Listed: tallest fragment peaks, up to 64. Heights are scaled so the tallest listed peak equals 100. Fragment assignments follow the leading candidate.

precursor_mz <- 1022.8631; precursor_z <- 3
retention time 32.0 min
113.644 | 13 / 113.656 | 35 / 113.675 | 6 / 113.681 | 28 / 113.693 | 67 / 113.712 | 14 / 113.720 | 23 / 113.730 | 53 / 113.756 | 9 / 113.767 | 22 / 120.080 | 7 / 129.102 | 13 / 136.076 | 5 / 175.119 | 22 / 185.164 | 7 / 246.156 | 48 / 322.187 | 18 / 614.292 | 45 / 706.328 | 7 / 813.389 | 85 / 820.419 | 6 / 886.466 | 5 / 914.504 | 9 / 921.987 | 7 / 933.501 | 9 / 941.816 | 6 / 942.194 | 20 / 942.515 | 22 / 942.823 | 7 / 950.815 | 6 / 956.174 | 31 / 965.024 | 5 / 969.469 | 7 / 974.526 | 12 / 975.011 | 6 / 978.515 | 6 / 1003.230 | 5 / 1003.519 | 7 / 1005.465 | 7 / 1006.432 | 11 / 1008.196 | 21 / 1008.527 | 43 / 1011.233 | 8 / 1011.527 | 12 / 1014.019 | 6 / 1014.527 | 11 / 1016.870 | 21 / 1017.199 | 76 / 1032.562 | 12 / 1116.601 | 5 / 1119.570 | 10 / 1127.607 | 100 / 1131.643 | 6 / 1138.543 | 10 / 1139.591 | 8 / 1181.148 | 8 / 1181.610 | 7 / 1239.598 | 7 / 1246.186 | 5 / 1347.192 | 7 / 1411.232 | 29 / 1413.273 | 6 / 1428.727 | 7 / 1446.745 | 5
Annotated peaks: 175.119 -> y(1)+; 246.156 -> y(2)+; 813.389 -> y(7)+; 1138.543 -> y(10)+; 1239.598 -> y(11)+; 974.526 -> y(17)++; 1116.601 -> y(20)++; 1181.148 -> y(21)++; 956.174 -> y(24)+++; 706.328 -> b(5)+; 1119.570 -> b(9)+; 914.504 -> b(15)++; 965.024 -> b(16)++; 1127.607 -> b(19)++; 1411.232 -> b(24)++; 1446.745 -> b(25)++; 1016.870 -> p-H2O+++; 1017.199 -> p-NH3+++; 120.080 -> imm. F; 136.076 -> imm. Y
First choice: AEWYREGKVPLQTLRTPIDYGFAEAR
Match confidence: 0.90
Formula: C140H212N38O40
Error: -1.6 ppm
Intensity explained: 44%
Bonds covered: 9 of 25
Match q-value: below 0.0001
Protein: Small ribosomal subunit protein uS3 (rpsC, B2UMT3)
Residues the ladder does not order: A1-E2, W3-R5, G7-V9, P10-R15, P17-D19, Y20-E24

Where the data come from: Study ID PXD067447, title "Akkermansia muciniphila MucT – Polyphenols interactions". Sample: Akkermansia muciniphila ATCC BAA-835. Conditions of this sample: strain: MucT (ATCC BAA-835); material: cells; medium: basal medium; treatment: vehicle control; time: 21 h. Proteolysis: trypsin. Peptides were fragmented with HCD and the spectra were recorded on Orbitrap Exploris 480.